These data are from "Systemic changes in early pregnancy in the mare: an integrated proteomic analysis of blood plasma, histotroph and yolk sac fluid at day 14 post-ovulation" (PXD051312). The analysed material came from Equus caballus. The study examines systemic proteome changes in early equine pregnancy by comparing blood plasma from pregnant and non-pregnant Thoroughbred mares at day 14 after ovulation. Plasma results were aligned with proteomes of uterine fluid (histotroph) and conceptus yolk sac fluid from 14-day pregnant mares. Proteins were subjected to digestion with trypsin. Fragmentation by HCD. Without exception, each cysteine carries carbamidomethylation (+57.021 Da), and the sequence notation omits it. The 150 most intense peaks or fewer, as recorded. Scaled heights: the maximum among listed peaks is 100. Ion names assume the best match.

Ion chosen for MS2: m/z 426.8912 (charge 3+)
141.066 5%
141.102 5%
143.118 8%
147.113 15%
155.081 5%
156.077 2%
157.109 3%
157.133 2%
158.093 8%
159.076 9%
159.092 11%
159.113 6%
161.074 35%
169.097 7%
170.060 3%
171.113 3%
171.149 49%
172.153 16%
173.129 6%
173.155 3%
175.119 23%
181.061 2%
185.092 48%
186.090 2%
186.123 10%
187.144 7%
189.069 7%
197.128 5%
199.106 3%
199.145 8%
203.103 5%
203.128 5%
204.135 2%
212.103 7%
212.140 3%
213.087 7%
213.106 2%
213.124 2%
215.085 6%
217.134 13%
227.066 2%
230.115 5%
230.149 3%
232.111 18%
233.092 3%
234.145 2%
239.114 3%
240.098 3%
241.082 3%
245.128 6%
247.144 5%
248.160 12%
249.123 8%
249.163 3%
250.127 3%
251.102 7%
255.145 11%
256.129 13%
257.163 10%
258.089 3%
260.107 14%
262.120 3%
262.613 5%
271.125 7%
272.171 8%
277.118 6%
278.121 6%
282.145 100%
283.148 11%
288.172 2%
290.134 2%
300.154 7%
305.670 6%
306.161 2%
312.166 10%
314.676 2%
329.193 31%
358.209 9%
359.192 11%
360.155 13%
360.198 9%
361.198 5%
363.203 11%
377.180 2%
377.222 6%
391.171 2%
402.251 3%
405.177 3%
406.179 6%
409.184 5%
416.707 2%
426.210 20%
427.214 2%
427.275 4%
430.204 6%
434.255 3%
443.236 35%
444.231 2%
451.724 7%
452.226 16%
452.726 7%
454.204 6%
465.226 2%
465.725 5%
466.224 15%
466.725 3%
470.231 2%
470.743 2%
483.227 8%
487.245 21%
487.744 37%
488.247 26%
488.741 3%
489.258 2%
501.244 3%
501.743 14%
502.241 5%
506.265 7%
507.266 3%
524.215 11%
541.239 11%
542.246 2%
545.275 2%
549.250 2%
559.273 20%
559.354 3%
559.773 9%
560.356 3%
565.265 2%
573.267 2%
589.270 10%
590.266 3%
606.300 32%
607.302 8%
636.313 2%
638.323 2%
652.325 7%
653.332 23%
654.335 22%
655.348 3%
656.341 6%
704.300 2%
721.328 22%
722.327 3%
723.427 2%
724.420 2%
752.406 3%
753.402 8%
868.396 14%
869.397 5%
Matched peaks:
175.12 y1 +R
272.17 y2 +P
329.19 y3 +G
443.24 y4 +N
606.30 y5 +Y
721.33 y6 +D
868.40 y7 +F
483.23 y8²⁺ +P
186.12 b2 +KG
157.11 y1-H2O
158.09 y1-NH3
255.15 y2-NH3
312.17 y3-NH3
589.27 y5-NH3
704.30 y6-NH3
169.10 b2-NH3
656.34 b6-NH3
360.16 int(PFD)
488.25 int(KPFD)
607.30 y5+i
722.33 y6+i
869.40 y7+i
Candidate sequences:
#1 KGKPFDYNGPR, near certain, 99%
Elemental formula: C58H87N17O16 | Calculated mass: 1277.6517 Da | Share of listed intensity explained: 22% | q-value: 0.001 | Protein: Protein disulfide-isomerase (PDIA4, F6WGL8) | Location: 863-873 | Organism: Equus caballus | Precursor neutral mass: 1277.652 Da